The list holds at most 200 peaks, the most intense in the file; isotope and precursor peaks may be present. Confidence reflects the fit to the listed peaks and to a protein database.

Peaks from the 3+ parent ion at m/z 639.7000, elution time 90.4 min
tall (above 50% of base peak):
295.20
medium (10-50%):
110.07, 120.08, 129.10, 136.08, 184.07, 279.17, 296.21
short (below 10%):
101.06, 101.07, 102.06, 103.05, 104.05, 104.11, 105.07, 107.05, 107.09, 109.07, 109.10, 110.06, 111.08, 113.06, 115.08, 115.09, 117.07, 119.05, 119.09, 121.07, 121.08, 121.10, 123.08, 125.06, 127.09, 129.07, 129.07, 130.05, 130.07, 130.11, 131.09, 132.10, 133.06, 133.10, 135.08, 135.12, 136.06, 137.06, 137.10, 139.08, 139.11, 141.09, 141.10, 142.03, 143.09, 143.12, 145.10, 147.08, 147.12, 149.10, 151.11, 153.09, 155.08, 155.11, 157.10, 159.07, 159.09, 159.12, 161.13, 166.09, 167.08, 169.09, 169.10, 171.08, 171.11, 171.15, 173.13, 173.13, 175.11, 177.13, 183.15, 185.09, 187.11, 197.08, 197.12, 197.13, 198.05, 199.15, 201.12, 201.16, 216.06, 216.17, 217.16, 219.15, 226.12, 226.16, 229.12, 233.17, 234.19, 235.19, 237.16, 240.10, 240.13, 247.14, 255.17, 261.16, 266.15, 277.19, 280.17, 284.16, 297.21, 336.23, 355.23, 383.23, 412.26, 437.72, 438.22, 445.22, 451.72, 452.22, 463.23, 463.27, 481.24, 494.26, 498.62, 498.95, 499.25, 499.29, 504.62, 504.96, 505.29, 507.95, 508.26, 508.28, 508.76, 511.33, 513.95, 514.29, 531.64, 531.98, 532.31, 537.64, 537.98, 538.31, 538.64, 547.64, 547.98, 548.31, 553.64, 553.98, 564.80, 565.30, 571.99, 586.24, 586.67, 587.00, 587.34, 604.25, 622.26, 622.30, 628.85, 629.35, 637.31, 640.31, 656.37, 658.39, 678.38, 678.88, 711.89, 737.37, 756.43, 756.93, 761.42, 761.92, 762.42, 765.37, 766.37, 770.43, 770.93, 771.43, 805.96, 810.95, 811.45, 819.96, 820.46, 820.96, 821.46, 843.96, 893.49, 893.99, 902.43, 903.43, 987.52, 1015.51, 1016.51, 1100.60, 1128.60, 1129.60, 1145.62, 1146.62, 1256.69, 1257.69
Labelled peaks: y1 +L = 132.10, y2 +F = 279.17, b1 +[Acetyl]-S = 130.05, b5 = 637.31, b6 +Q = 765.37, b7 +H = 902.43, b7++ = 451.72, b8 +L = 1015.51, b8++ = 508.26, b9 +I = 1128.60, b9++ = 564.80, b10 +K = 1256.69, b10++ = 628.85, b13++ +PSV = 770.43, b14++ +V = 819.96, b15++ +F = 893.49, y2-H2O = 261.16, b8-H2O++ = 499.25, b12-H2O++ = 711.89, b13-H2O++ = 761.42, b14-H2O++ = 810.95, a1 = 102.06, a6 = 737.37, a8 = 987.52, a9 = 1100.60, internal PSV-H2O = 266.15, internal PSV = 284.16, internal PSVV = 383.23, internal KPSV = 412.26, Q immonium = 101.07, H immonium = 110.07, F immonium = 120.08, F immonium iso1 = 121.08, y2 iso1 = 280.17, b7++ iso1 = 452.22, b8++ iso1 = 508.76, b9++ iso1 = 565.30, b10++ iso1 = 629.35, b13-H2O++ iso1 = 761.92, b13-H2O++ iso2 = 762.42, b6 iso1 = 766.37, b13++ iso1 = 770.93, b13++ iso2 = 771.43, b14-H2O++ iso1 = 811.45, b14++ iso1 = 820.46, b14++ iso2 = 820.96, b14++ iso3 = 821.46, b15++ iso1 = 893.99, b7 iso1 = 903.43, b8 iso1 = 1016.51, b9 iso1 = 1129.60, b10 iso1 = 1257.69
Proposed sequence: [Acetyl]-SFRFGQHLIKPSVVFL
P(correct): 99%
Chemical formula: C93H141N23O21 | Calculated monoisotopic mass: 1916.0672 Da | Error: +5.7 ppm | Explained intensity: 34% | Precursor neutral mass: 1916.078 Da | Stretches of unproven order: F2-G5, P11-V13

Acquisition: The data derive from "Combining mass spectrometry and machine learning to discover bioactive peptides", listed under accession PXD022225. Derived from Mus musculus. Sample details: material: brain; strain: C57BL/KS; genotype: Lepr db/+; health: lean control; time: age 15 weeks. The peptides were not produced by a protease digestion step. Fragmented using HCD.